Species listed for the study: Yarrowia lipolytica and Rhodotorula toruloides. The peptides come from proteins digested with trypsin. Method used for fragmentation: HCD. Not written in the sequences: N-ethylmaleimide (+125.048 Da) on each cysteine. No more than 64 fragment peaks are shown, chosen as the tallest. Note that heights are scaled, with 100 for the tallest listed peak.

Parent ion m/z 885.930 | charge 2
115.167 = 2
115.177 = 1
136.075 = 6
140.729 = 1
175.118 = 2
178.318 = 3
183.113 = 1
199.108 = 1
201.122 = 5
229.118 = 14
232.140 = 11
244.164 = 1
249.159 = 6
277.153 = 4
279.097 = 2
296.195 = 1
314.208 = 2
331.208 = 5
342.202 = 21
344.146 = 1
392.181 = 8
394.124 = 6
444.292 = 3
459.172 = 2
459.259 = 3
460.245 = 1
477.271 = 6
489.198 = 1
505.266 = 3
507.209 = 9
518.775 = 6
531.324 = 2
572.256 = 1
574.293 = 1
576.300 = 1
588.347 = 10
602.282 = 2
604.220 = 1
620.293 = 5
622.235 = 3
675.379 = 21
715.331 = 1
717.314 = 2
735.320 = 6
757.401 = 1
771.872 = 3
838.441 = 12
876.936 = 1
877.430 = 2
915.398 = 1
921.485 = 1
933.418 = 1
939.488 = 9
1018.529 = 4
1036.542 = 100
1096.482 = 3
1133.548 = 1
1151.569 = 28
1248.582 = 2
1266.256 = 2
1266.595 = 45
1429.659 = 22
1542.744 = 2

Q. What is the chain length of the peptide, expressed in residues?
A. The peptide has 16 residues.

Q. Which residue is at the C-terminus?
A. Arginine, i.e. R.

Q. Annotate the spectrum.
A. y10 at 1036.542, y12 at 1266.595, y11 at 1151.569, y13 at 1429.659, y7 at 675.379, b3 at 342.202, b2 at 229.118, y8 at 838.441, y2 at 232.140, y6 at 588.347, DLYD internal at 507.209, y9 at 939.488, DLY internal at 392.181, imm. Y at 136.075, LY-CO internal at 249.159, y10 2+ at 518.775, b6 at 735.320, a4 at 477.271, YDD internal at 394.124, y3 at 331.208, b5 at 620.293, a2 at 201.122, LY internal at 277.153, y10-H2O at 1018.529, y14 2+ at 771.872, b4 at 505.266, b9 at 1096.482, y4 at 444.292, YD internal at 279.097, y12-H2O at 1248.582, a3 at 314.208, y14 at 1542.744, y1 at 175.118, y5 at 531.324, b6-H2O at 717.314, b5-H2O at 602.282, y13 2+ at 715.331, y11-H2O at 1133.548, b8 at 933.418, PT internal at 199.108, y9-H2O at 921.485

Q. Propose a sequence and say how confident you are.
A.
1) LDLYDDPTYSGSLVGR (very strong, 99%)

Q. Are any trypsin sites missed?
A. Missed cleavages: none.